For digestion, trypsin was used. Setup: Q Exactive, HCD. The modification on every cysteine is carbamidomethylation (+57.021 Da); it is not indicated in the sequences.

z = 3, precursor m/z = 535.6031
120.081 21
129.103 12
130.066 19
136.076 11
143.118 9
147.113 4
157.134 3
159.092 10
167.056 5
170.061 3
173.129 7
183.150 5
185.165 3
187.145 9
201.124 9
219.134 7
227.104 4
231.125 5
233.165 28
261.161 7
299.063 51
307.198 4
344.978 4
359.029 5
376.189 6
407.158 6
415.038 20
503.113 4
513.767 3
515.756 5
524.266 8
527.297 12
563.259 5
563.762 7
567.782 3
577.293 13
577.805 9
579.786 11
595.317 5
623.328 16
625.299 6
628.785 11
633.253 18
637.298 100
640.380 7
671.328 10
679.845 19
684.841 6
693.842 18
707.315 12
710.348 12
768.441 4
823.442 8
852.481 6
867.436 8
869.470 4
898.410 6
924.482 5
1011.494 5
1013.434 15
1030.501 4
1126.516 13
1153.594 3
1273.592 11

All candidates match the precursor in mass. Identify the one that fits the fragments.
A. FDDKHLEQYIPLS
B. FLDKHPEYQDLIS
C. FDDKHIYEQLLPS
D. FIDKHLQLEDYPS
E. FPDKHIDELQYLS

The answer is B. Counting the matched b and y ions gives 2 for A, 10 for B, 0 for C, 2 for D and 4 for E.

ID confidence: firm
Fragment annotation:
120.081 imm F
136.076 imm Y
201.124 y2-H2O
219.134 y2
227.104 PE internal
233.165 a2
261.161 b2
376.189 b3
407.158 YQD internal
515.756 b8++
579.786 b9++
623.328 b5-H2O
628.785 b10-NH3++
633.253 PEYQD internal
637.298 b10++
684.841 b11-H2O++
693.842 b11++
867.436 b7
1030.501 b8
1273.592 b10